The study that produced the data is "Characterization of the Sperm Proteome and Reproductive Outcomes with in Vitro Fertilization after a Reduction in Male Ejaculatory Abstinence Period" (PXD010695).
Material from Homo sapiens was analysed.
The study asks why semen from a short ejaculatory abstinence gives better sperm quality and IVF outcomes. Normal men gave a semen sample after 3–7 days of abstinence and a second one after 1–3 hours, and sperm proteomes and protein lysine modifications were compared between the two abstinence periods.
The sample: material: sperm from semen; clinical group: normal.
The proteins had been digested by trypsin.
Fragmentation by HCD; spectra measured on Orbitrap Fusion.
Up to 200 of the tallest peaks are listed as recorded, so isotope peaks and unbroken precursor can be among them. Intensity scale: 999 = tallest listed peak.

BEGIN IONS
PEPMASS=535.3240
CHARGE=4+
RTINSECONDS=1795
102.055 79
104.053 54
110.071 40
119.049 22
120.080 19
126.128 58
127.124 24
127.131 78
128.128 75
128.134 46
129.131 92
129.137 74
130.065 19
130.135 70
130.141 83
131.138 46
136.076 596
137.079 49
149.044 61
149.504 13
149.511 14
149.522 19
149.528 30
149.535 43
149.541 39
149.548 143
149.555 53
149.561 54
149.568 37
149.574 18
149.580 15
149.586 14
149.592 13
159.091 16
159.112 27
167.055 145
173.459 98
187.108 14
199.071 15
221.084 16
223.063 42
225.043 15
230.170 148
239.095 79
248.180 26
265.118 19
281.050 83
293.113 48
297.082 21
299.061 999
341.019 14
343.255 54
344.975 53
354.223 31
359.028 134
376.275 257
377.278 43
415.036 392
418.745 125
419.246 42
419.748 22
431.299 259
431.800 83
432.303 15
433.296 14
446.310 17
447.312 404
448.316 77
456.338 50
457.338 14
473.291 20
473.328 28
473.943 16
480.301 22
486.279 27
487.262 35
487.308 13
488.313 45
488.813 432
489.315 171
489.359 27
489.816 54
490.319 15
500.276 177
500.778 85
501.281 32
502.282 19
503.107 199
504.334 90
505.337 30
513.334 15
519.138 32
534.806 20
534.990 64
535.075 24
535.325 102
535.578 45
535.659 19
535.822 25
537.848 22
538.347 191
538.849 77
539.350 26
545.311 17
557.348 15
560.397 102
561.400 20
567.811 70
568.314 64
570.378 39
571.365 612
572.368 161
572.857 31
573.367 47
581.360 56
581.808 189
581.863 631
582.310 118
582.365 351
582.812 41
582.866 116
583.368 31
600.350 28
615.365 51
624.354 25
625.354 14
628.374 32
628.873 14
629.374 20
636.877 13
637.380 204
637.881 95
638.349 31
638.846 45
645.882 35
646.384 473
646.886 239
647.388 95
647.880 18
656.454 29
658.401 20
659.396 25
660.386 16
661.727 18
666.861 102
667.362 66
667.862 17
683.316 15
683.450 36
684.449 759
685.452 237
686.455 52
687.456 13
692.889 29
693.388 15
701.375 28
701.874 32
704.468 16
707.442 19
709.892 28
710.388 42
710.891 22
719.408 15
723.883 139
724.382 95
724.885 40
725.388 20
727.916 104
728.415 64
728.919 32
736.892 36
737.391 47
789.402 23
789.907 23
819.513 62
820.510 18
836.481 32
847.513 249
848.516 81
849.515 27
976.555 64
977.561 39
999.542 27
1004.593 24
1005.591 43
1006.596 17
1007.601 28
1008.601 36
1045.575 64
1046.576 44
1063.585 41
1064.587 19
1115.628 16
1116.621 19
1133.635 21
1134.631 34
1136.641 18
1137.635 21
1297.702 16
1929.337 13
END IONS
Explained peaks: 102.055 imm E, 126.128 reporter ion, 127.124 reporter ion, 127.131 reporter ion, 128.128 reporter ion, 128.134 reporter ion, 129.131 reporter ion, 129.137 reporter ion, 130.135 reporter ion, 130.141 reporter ion, 131.138 reporter ion, 136.076 imm Y, 137.079 imm Y iso1, 159.112 SV-CO internal, 187.108 SV internal, 230.170 cleaved tag, 265.118 YE-CO internal, 293.113 YE internal, 343.255 b1, 376.275 y1, 377.278 y1 iso1, 431.299 y3(2+), 431.800 y3(2+) iso1, 432.303 y3(2+) iso2, 456.338 b2, 457.338 b2 iso1, 473.291 DK(+229.16) internal, 480.301 y4-NH3(2+), 487.308 y2-NH3, 488.813 y4(2+), 489.315 y4(2+) iso1, 489.816 y4(2+) iso2, 490.319 y4(2+) iso3, 504.334 y2, 505.337 y2 iso1, 535.325 p(4+), 535.578 p(4+) iso1, 538.347 y5(2+), 538.849 y5(2+) iso1, 539.350 y5(2+) iso2, 571.365 b3, 572.368 b3 iso1, 572.857 y6-H2O(2+), 573.367 b3 iso2, 581.863 y6(2+), 582.365 y6(2+) iso1, 582.866 y6(2+) iso2, 583.368 y6(2+) iso3, 637.380 y7-H2O(2+), 637.881 y7-H2O(2+) iso1, 646.384 y7(2+), 646.886 y7(2+) iso1, 647.388 y7(2+) iso2, 656.454 a4, 659.396 SVDK(+229.16) internal, 684.449 b4, 685.452 b4 iso1, 686.455 b4 iso2, 687.456 b4 iso3, 719.408 y8-NH3(2+), 727.916 y8(2+), 728.415 y8(2+) iso1, 728.919 y8(2+) iso2, 819.513 a5, 820.510 a5 iso1, 847.513 b5, 848.516 b5 iso1, 849.515 b5 iso2, 976.555 b6, 977.561 b6 iso1, 1045.575 b7-H2O, 1046.576 b7-H2O iso1, 1063.585 b7, 1064.587 b7 iso1
Peptide candidates: {"(+229.16)-LLDLYESVDK(+229.16)QK(+229.16)": 0.99}
Monoisotopic mass: 2137.2603 Da; Backbone bonds with an ion: 11 of 11; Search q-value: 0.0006; From protein: Superkiller complex protein 3 (SKIC3, Q6PGP7); Organism: Homo sapiens